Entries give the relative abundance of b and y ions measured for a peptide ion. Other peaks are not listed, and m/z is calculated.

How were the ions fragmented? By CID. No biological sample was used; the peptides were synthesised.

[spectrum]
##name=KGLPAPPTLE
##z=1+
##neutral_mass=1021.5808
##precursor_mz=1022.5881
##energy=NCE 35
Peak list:
  (299.21 1) = b3
  (362.19 1) = y3
  (396.26 1) = b4
  (459.24 4) = y4
  (467.30 8) = b5
  (556.30 100) = y5
  (564.35 2) = b6
  (627.33 2) = y6
  (661.40 1) = b7
  (724.39 21) = y7
  (762.45 6) = b8
  (837.47 8) = y8
  (875.53 33) = b9
  (894.49 5) = y9

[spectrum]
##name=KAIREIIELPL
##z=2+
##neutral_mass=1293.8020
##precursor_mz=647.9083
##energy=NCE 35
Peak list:
  (229.15 43) = y2
  (299.69 1) = b5++
  (313.22 1) = b3
  (342.24 7) = y3
  (356.23 1) = b6++
  (412.77 2) = b7++
  (469.32 3) = b4
  (471.28 1) = y4
  (477.29 8) = b8++
  (491.80 1) = y8++
  (533.83 48) = b9++
  (548.34 1) = y9++
  (582.36 16) = b10++
  (583.86 1) = y10++
  (584.37 2) = y5
  (598.37 1) = b5
  (697.45 1) = y6
  (711.45 5) = b6
  (824.54 15) = b7
  (826.49 1) = y7
  (953.58 19) = b8
  (982.59 1) = y8
  (1066.66 100) = b9
  (1095.68 1) = y9
  (1163.71 1) = b10
  (1166.71 3) = y10

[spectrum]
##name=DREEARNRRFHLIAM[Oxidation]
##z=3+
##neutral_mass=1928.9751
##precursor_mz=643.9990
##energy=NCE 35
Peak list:
  (201.09 2) = b3++
  (237.09 3) = y2
  (272.14 4) = b2
  (301.13 1) = b5++
  (350.17 1) = y3
  (374.20 1) = y6++
  (379.18 5) = b6++
  (401.18 7) = b3
  (436.20 6) = b7++
  (452.25 2) = y7++
  (463.26 2) = y4
  (514.26 8) = b8++
  (530.22 68) = b4
  (530.30 68) = y8++
  (587.32 31) = y9++
  (592.31 9) = b9++
  (600.32 100) = y5
  (601.26 10) = b5
  (665.37 5) = y10++
  (665.84 5) = b10++
  (700.89 61) = y11++
  (734.37 4) = b11++
  (747.39 11) = y6
  (757.36 7) = b6
  (765.41 21) = y12++
  (829.93 10) = y13++
  (847.45 3) = b13++
  (871.40 3) = b7
  (882.97 8) = b14++
  (903.49 5) = y7
  (1027.50 2) = b8
  (1059.59 7) = y8
  (1173.63 1) = y9

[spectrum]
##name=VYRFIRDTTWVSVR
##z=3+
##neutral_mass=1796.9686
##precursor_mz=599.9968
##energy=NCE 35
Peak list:
  (175.12 8) = y1
  (181.11 1) = y3++
  (210.12 1) = b3++
  (263.14 3) = b2
  (274.19 3) = y2
  (340.20 2) = b5++
  (361.22 14) = y3
  (374.21 3) = y6++
  (418.25 16) = b6++
  (419.24 17) = b3
  (460.29 31) = y4
  (475.76 100) = b7++
  (482.25 4) = y8++
  (526.29 32) = b8++
  (560.30 9) = y9++
  (566.31 9) = b4
  (576.81 8) = b9++
  (616.84 5) = y10++
  (646.37 34) = y5
  (669.85 17) = b10++
  (679.39 7) = b5
  (690.38 40) = y11++
  (719.39 31) = b11++
  (747.41 27) = y6
  (762.90 37) = b12++
  (768.43 3) = y12++
  (812.44 36) = b13++
  (835.49 3) = b6
  (848.46 35) = y7
  (950.52 9) = b7
  (963.49 11) = y8
  (1051.57 1) = b8
  (1119.59 1) = y9
  (1338.70 1) = b10
  (1379.74 1) = y11

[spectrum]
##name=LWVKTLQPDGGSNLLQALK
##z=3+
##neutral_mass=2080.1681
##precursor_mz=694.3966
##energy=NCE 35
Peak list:
  (230.15 1) = y4++
  (260.20 1) = y2
  (264.17 1) = b4++
  (300.17 5) = b2
  (331.23 1) = y3
  (343.23 2) = y6++
  (371.24 1) = b6++
  (399.24 2) = b3
  (400.26 1) = y7++
  (435.27 3) = b7++
  (443.77 2) = y8++
  (459.29 3) = y4
  (472.28 3) = y9++
  (483.79 1) = b8++
  (527.33 3) = b4
  (541.31 4) = b9++
  (558.31 3) = y11++
  (569.82 4) = b10++
  (572.38 6) = y5
  (598.33 10) = b11++
  (606.83 100) = y12++
  (628.38 8) = b5
  (641.84 7) = b12++
  (670.86 15) = y13++
  (685.46 27) = y6
  (698.86 1) = b13++
  (727.40 3) = y14++
  (741.47 7) = b6
  (755.41 6) = b14++
  (777.93 4) = y15++
  (799.50 5) = y7
  (811.95 4) = b15++
  (841.98 13) = y16++
  (869.52 39) = b7
  (875.98 5) = b16++
  (886.54 7) = y8
  (891.51 43) = y17++
  (911.50 12) = b17++
  (943.56 4) = y9
  (966.58 2) = b8
  (968.04 6) = b18++
  (984.55 6) = y18++
  (1000.58 3) = y10
  (1081.60 1) = b9
  (1115.61 2) = y11
  (1138.63 1) = b10
  (1195.65 1) = b11
  (1212.66 5) = y12
  (1282.68 1) = b12
  (1340.72 1) = y13
  (1396.72 1) = b13

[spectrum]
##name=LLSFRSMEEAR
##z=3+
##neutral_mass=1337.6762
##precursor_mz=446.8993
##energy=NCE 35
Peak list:
  (175.12 1) = y1
  (188.10 1) = y3++
  (227.18 12) = b2
  (246.16 1) = y2
  (252.62 1) = y4++
  (309.19 1) = b5++
  (314.21 1) = b3
  (352.71 1) = b6++
  (361.66 1) = y6++
  (375.20 1) = y3
  (418.23 1) = b7++
  (439.71 1) = y7++
  (461.28 1) = b4
  (482.75 1) = b8++
  (504.24 1) = y4
  (513.25 3) = y8++
  (556.76 100) = y9++
  (582.79 1) = b10++
  (613.30 7) = y10++
  (617.38 1) = b5
  (635.28 1) = y5
  (704.41 1) = b6
  (722.31 1) = y6
  (835.45 1) = b7
  (878.41 1) = y7
  (964.49 1) = b8

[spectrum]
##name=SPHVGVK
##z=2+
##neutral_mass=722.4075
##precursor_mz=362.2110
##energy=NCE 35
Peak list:
  (147.11 3) = y1
  (185.09 5) = b2
  (201.64 1) = y4++
  (211.11 1) = b4++
  (246.18 1) = y2
  (270.17 100) = y5++
  (289.16 1) = b6++
  (303.20 4) = y3
  (318.70 12) = y6++
  (322.15 1) = b3
  (402.27 6) = y4
  (421.22 1) = b4
  (478.24 1) = b5
  (539.33 13) = y5
  (577.31 4) = b6
  (636.38 1) = y6

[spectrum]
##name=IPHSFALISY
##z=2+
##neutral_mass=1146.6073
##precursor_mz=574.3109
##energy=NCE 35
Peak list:
  (182.08 25) = y1
  (211.14 2) = b2
  (269.11 3) = y2
  (327.17 5) = b6++
  (348.20 2) = b3
  (382.20 3) = y3
  (383.72 4) = b7++
  (435.24 5) = b4
  (440.26 53) = b8++
  (469.24 56) = y8++
  (483.77 100) = b9++
  (495.28 3) = y4
  (517.77 15) = y9++
  (566.32 37) = y5
  (582.30 1) = b5
  (653.34 3) = b6
  (713.39 1) = y6
  (766.42 3) = b7
  (800.42 1) = y7
  (879.51 25) = b8
  (937.48 2) = y8
  (966.54 47) = b9
  (1034.53 3) = y9

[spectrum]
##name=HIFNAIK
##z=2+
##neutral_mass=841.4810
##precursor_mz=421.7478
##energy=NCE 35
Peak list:
  (147.11 13) = y1
  (223.14 43) = y4++
  (251.15 43) = b2
  (256.63 1) = b4++
  (260.20 4) = y2
  (292.15 1) = b5++
  (331.23 2) = y3
  (348.70 1) = b6++
  (353.22 1) = y6++
  (398.22 2) = b3
  (445.28 3) = y4
  (512.26 4) = b4
  (583.30 34) = b5
  (592.35 100) = y5
  (696.38 39) = b6
  (705.43 35) = y6

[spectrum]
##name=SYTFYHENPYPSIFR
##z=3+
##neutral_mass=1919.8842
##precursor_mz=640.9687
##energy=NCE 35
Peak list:
  (251.10 3) = b2
  (310.18 9) = y5++
  (322.19 1) = y2
  (352.15 1) = b3
  (400.17 1) = b6++
  (435.27 1) = y3
  (440.24 8) = y7++
  (497.26 1) = y8++
  (499.22 2) = b4
  (521.72 3) = b8++
  (522.30 4) = y4
  (561.78 12) = y9++
  (570.24 17) = b9++
  (619.36 100) = y5
  (651.77 13) = b10++
  (662.28 1) = b5
  (700.30 1) = b11++
  (711.84 5) = y11++
  (743.82 1) = b12++
  (782.42 2) = y6
  (785.38 8) = y12++
  (799.34 1) = b6
  (800.36 1) = b13++
  (835.90 42) = y13++
  (873.89 1) = b14++
  (879.47 3) = y7
  (917.43 1) = y14++
  (928.38 1) = b7
  (993.52 1) = y8
  (1042.43 8) = b8
  (1122.56 1) = y9
  (1139.48 1) = b9
  (1302.54 2) = b10